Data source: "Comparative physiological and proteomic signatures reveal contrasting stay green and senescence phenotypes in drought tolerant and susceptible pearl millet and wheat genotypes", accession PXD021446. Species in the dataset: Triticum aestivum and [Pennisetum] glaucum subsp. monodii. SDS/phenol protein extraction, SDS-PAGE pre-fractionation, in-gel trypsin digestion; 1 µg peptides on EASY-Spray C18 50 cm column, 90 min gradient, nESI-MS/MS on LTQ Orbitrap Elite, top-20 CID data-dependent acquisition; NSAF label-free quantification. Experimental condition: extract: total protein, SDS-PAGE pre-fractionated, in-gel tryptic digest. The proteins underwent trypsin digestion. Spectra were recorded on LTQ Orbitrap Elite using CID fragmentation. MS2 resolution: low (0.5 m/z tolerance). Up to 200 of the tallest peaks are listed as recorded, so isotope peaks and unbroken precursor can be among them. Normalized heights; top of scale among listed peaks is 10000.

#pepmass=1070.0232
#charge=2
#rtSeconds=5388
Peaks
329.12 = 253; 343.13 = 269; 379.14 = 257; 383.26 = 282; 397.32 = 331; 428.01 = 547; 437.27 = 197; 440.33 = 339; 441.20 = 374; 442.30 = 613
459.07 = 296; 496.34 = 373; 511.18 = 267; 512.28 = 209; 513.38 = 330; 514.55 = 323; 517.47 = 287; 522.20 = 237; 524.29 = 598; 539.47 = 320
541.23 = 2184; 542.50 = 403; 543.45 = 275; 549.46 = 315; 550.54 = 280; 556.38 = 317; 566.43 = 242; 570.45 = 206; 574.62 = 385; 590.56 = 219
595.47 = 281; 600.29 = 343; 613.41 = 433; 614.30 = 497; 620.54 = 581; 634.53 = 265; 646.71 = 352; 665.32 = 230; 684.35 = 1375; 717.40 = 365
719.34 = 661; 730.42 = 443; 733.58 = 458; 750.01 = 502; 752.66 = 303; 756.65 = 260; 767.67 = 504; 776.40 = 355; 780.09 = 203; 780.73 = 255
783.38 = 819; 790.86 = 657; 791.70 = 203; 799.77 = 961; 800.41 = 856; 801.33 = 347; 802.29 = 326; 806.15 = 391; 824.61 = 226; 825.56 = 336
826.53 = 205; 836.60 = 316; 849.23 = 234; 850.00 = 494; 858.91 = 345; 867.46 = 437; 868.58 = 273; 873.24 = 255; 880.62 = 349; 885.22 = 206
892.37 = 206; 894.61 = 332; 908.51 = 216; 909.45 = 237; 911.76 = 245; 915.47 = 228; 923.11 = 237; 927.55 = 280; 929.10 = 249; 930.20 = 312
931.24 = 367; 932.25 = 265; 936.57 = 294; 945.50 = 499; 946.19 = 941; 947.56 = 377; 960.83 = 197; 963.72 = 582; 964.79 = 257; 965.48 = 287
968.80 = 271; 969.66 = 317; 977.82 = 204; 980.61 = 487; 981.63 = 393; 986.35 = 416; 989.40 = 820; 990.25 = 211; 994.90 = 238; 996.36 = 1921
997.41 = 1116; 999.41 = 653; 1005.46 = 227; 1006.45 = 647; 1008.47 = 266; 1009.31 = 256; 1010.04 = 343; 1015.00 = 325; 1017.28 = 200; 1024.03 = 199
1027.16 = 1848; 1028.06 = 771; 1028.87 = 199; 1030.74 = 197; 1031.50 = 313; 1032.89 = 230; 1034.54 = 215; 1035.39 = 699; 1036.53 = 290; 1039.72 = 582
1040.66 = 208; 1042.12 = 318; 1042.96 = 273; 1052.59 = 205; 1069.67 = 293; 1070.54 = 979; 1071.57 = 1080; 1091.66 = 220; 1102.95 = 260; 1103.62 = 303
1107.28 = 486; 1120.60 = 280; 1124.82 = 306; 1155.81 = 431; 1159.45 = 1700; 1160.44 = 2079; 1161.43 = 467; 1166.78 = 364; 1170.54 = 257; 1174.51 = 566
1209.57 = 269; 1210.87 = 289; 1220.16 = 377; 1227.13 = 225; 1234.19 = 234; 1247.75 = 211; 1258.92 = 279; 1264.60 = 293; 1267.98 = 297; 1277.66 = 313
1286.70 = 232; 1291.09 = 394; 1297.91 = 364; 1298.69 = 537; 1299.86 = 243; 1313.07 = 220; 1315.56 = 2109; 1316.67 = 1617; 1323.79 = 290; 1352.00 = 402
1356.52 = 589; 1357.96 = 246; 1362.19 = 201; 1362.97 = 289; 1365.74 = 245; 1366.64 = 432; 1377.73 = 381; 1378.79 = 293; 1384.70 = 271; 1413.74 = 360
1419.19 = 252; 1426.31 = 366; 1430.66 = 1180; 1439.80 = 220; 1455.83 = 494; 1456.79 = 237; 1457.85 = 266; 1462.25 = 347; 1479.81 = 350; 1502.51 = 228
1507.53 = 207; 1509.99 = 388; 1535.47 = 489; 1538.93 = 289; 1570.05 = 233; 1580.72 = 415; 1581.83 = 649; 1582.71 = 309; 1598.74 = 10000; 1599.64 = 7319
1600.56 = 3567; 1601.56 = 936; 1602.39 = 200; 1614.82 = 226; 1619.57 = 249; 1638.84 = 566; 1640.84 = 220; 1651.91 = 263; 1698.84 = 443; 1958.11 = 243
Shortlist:
1. VIDNVPADGVVNYVAGDM(ox)FK - 0.99
Chemical formula: C95H147N23O31S | Calculated monoisotopic mass: 2138.0354 Da | Precursor mass error: -1.7 ppm | Matched intensity: 30% | Neutral mass: 2138.032 Da
Fragment annotation:
ion	m/z
y15	1598.74
y15 iso1	1599.64
b5	541.23
y12	1315.56
y10	1159.45
y12 iso1	1316.67
y6	684.35
y13	1430.66
y15++	799.77
y7	783.38
b5-NH3	524.29
b17	1698.84
y15-H2O	1580.72
y3	441.20